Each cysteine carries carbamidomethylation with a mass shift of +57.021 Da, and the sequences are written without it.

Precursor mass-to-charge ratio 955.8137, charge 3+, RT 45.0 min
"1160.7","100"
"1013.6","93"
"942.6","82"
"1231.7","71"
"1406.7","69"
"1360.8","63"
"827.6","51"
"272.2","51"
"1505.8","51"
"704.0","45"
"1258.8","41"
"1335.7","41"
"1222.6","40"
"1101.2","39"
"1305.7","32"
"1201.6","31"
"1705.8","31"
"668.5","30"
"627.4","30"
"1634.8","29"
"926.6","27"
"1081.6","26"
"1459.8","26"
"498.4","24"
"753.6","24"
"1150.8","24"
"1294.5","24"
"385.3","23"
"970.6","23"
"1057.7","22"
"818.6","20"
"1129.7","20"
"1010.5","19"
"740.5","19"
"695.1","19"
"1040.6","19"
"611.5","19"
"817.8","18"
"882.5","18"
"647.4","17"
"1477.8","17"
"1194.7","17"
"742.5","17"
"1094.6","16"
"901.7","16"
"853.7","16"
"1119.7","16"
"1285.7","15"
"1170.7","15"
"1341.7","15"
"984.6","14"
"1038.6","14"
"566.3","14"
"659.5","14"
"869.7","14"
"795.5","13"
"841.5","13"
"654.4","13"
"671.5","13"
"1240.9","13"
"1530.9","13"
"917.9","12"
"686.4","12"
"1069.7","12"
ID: DYADTVSGREQLAVEAFADSLELIPR [99%]
Modified residues: none
Theoretical neutral mass: 2864.4192 Da
Matched intensity: 73%
Backbone bonds with an ion: 22 of 25
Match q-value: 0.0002
Ions assigned: {"1160.7": "y10", "1013.6": "y9", "942.6": "y8", "1231.7": "y11", "1406.7": "b13", "1360.8": "y12", "827.6": "y7", "272.2": "y2", "1505.8": "b14", "704.0": "b13^2+", "1258.8": "y23^2+", "1335.7": "b12", "1222.6": "b11", "1101.2": "y20^2+", "1201.6": "y22^2+", "1705.8": "b16", "668.5": "b12^2+", "627.4": "y5", "1634.8": "b15", "1459.8": "y13", "498.4": "y4", "753.6": "b14^2+", "1150.8": "y21^2+", "1294.5": "y24^2+", "385.3": "y3", "1057.7": "y19^2+", "740.5": "y6", "695.1": "b13-H2O^2+", "817.8": "b15^2+", "647.4": "b6-H2O", "1094.6": "b10", "853.7": "b16^2+", "566.3": "b5", "1530.9": "y14", "917.9": "y25^3+ or b17-H2O^2+", "686.4": "y18^3+"}

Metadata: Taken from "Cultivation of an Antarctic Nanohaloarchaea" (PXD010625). The study cultivates the Antarctic nanohaloarchaeon Candidatus Nanohaloarchaeum antarcticus and shows it depends on the haloarchaeal host Halorubrum lacusprofundi. Proteomics of an enrichment co-culture rich in the nanohaloarchaeon assessed its metabolic pathways and the very large SPEARE protein. Protein from one culture was separated by gel electrophoresis into molecular-weight slices, and each slice was analysed. Experimental condition: run type: fraction series; organism: Candidatus Nanohaloarchaeum antarcticus with Halorubrum lacusprofundi (enrichment co-culture); material: cells (whole cell protein extract); extract: SDS-PAGE gel slice, in-gel trypsin digest; fraction: gel slice 52-95 kDa. The proteins underwent trypsin digestion. Data acquired on Orbitrap Fusion Lumos. MS2 resolution: low (0.5 m/z tolerance).